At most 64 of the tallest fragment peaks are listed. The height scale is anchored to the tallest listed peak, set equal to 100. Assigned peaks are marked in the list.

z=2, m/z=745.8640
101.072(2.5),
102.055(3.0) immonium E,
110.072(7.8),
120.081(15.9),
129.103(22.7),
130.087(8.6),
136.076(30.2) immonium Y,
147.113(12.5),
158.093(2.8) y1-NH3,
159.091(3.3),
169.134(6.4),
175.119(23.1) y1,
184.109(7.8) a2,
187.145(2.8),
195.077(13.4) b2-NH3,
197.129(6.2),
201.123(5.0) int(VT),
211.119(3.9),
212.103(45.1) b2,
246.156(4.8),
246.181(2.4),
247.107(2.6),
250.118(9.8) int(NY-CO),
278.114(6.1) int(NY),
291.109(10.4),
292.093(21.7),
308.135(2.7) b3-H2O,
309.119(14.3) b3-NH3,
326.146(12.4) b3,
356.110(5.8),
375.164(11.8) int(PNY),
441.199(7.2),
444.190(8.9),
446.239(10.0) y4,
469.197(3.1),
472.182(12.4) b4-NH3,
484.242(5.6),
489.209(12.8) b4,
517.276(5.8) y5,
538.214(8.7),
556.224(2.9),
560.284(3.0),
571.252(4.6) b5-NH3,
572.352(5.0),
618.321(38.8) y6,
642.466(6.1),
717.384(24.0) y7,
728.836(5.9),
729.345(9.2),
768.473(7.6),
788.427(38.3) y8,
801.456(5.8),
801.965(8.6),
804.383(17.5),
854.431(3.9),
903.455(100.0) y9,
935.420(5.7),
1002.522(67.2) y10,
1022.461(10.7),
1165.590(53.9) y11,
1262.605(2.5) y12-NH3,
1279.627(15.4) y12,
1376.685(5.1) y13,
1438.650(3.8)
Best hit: NPNYVDAVTAAAER
Confidence: 99%
Explained intensity: 68%
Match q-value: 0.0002
Protein: Clathrin heavy chain (Tb10.70.0830, Q38B01)
Taxon: Trypanosoma brucei
Observed mass: 1489.713 Da
Residues the ladder does not order: A11-E13

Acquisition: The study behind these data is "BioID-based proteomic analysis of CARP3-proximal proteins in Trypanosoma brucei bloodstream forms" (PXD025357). Derived from Trypanosoma brucei. Experimental condition: material: cells; time: bloodstream form. Proteolysis: trypsin. Run on Q Exactive. Fragment peaks have been charge-reduced to 1+ wherever their charge could be determined.